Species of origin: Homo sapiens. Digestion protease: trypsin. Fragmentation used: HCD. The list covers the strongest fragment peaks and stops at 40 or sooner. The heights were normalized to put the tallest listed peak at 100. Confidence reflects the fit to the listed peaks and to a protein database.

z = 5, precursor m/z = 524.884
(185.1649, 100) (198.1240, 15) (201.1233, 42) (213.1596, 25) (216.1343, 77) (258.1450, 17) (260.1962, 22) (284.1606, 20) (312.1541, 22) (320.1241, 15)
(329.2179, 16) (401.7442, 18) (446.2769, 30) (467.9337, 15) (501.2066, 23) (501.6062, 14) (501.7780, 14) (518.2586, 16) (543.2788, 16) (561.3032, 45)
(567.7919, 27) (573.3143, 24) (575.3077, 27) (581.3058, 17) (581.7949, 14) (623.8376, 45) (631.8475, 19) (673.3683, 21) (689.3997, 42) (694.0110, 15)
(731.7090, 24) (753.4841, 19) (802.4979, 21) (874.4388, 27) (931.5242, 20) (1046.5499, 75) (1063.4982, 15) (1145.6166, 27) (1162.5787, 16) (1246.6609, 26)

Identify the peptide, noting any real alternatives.
IVSKIDGDKDGFVTVDELKDWIK 99%

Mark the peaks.
185.1649  a2
198.1240  internal-SK-H2O
201.1233  internal-VT
213.1596  b2
216.1343  internal-SK
260.1962  y2
320.1241  internal-DGF
329.2179  internal-SKI
401.7442  y6++
446.2769  y3
561.3032  y4
573.3143  y9++
623.8376  y10++
673.3683  y11++
689.3997  y5
694.0110  y18+++
731.7090  y19+++
931.5242  y7
1046.5499  y8
1145.6166  y9
1246.6609  y10

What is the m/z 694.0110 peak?
m/z 694.0110 is y18+++: the last 18 residues (DGDKDGFVTVDELKDWIK), charge 3+.